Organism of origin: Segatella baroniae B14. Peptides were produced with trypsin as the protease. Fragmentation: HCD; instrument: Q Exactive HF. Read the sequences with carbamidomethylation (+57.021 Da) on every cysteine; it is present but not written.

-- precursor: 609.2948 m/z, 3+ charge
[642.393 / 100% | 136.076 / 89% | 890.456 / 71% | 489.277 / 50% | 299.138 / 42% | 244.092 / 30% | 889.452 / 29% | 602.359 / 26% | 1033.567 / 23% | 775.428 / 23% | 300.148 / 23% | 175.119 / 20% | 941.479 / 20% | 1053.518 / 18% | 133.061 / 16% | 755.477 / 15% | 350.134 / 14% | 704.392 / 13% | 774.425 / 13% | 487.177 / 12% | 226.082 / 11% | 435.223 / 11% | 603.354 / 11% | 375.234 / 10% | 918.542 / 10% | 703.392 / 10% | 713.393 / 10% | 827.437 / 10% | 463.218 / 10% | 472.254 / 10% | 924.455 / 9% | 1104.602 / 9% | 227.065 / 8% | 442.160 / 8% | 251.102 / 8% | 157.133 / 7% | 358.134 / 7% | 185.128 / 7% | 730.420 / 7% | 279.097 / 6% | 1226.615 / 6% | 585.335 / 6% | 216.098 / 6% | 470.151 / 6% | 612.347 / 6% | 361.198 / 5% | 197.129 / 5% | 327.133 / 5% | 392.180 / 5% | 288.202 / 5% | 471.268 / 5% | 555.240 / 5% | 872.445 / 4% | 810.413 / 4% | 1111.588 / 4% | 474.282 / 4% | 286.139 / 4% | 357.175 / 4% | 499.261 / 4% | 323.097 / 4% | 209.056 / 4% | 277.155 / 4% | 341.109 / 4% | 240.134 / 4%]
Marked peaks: 175.119 [y1], 216.098 [a2], 226.082 [b2-18], 227.065 [b2-17], 244.092 [b2], 286.139 [internal-IDG], 288.202 [y2], 341.109 [b3-17], 357.175 [internal-NEI], 358.134 [b3], 375.234 [y3], 470.151 [b4-17], 471.268 [y4-18], 472.254 [y4-17], 487.177 [b4], 489.277 [y4], 585.335 [y5-17], 602.359 [y5], 713.393 [y6-17], 730.420 [y6], 810.413 [y7-17], 827.437 [y7], 924.455 [y8-17], 941.479 [y8], 1111.588 [y10], 1226.615 [y11]
Putative peptide: DQNEIDGLNN(-17.03)QINSLR (0.65); or DQNEIDGLN(-17.03)NQINSLR (0.05)
The doubt is over which residue is modified.